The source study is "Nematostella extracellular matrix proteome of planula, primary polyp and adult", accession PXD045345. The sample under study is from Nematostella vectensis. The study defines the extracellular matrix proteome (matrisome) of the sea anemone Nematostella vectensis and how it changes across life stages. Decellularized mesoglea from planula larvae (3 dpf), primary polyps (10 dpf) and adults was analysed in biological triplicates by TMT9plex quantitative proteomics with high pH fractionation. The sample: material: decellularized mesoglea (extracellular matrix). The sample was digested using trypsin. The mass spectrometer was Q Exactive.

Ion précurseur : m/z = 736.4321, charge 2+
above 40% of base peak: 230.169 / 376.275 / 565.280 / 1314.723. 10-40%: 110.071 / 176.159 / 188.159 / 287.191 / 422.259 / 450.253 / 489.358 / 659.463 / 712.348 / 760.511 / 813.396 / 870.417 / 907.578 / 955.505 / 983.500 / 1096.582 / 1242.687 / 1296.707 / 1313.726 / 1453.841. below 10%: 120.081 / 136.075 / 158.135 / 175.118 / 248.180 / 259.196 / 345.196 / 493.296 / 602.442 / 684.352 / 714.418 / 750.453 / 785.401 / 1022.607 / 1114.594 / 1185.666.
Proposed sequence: [TMT6plex]-GYDFTGILK[TMT6plex] 99%
Calculated mass: 1470.8488 Da
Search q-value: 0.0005
Species: Nematostella vectensis
Observed mass: 1470.850 Da
Residues whose order the peaks leave open: none
Fragment assignments: 376.275 (y1) | 489.358 (y2) | 602.442 (y3) | 659.463 (y4) | 760.511 (y5) | 907.578 (y6) | 1022.607 (y7) | 1185.666 (y8) | 287.191 (b1) | 450.253 (b2) | 565.280 (b3) | 712.348 (b4) | 813.396 (b5) | 870.417 (b6) | 983.500 (b7) | 1096.582 (b8) | 259.196 (a1) | 422.259 (a2) | 684.352 (a4) | 785.401 (a5) | 955.505 (a7) | 120.081 (F immonium) | 136.075 (Y immonium) | 230.169 (tag ion)